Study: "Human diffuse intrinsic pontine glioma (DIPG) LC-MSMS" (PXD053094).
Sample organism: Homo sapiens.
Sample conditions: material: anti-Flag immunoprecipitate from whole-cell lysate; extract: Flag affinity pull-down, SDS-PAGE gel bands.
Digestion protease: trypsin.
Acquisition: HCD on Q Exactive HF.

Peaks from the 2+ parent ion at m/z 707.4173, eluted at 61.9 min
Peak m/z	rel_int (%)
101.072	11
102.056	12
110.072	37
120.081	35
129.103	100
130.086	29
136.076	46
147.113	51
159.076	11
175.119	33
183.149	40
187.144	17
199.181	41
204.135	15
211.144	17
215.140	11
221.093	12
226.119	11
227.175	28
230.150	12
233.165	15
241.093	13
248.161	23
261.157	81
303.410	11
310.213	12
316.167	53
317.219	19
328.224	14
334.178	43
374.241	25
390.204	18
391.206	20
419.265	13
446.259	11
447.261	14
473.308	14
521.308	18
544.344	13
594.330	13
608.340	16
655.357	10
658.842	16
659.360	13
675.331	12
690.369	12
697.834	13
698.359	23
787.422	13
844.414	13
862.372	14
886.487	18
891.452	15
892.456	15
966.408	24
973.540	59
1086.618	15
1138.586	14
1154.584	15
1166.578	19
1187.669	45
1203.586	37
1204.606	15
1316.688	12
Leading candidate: LITLSVQDAPTKK
Estimated confidence: high
Formula: C63H112N16O20
Monoisotopic mass: 1412.8239 Da
Bond coverage: 9 of 12
Taxon: Homo sapiens
Precursor neutral mass: 1412.820 Da
Identified fragments: y1-H2O 129.103, y9 973.540, y1 147.113, y11 1187.669, a2 199.181, y1-NH3 130.086, b2 227.175, y8 886.487, y10 1086.618, y4 473.308, b3 328.224, y6 659.360, y5 544.344, y7 787.422, y11^2 594.330, b3-H2O 310.213, immonium Q 101.072